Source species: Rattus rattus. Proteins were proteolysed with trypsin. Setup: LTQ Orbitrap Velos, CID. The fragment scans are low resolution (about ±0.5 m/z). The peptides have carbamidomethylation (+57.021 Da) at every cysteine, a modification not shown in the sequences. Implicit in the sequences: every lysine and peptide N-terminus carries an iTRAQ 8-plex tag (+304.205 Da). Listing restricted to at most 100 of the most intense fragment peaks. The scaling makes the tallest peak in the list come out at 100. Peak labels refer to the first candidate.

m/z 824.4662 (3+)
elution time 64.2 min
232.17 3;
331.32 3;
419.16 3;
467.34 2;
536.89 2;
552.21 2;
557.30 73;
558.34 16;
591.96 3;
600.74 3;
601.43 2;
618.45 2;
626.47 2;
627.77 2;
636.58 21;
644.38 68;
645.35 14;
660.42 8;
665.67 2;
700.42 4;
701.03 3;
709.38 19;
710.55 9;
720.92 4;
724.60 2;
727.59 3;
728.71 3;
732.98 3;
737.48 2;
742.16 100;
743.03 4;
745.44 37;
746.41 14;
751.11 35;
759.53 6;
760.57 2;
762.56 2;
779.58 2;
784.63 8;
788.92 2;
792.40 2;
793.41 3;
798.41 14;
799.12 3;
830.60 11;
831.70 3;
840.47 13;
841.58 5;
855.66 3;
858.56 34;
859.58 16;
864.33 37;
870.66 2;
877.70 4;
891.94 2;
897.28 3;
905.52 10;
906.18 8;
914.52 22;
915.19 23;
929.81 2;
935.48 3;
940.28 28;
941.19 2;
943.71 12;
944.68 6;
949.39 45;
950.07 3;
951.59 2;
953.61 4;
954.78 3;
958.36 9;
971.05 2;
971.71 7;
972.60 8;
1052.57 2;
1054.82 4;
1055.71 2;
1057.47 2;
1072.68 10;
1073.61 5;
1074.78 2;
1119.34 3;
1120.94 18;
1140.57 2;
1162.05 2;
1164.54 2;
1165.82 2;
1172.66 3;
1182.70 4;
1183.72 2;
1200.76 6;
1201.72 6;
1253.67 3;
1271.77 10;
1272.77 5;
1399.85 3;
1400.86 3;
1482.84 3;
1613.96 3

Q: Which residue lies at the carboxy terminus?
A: Arginine [R].

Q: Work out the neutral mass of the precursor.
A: The m/z less the proton mass (1.00728), all multiplied by 3, is 2470.377 Da.

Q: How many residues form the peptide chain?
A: 20 residues in total.

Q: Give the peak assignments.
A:
232.17	y2+
331.32	y3+
557.30	y5+
644.38	y6+
745.44	y7+
858.56	y8+
971.71	y9+
636.58	y12++
660.42	b3+
759.53	b4+
830.60	b5+
943.71	b6+
751.11	b11++
1613.96	b12+
864.33	b13++
914.52	b14++
958.36	b15++
1120.94	b18++
626.47	y6-H2O+
840.47	y8-H2O+
953.61	y9-H2O+
1482.84	b11-H2O+
742.16	b11-H2O++
798.41	b12-H2O++
905.52	b14-H2O++
949.39	b15-H2O++
1072.68	y10+ or b7+
1271.77	y12+ or b9+
558.34	y5+ isotope
645.35	y6+ isotope
746.41	y7+ isotope
760.57	b4+ isotope
831.70	b5+ isotope
859.58	y8+ isotope
944.68	b6+ isotope
954.78	y9-H2O+ isotope

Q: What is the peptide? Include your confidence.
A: NLQVALEQAQTILTSPEVGR
Posterior probability: 99%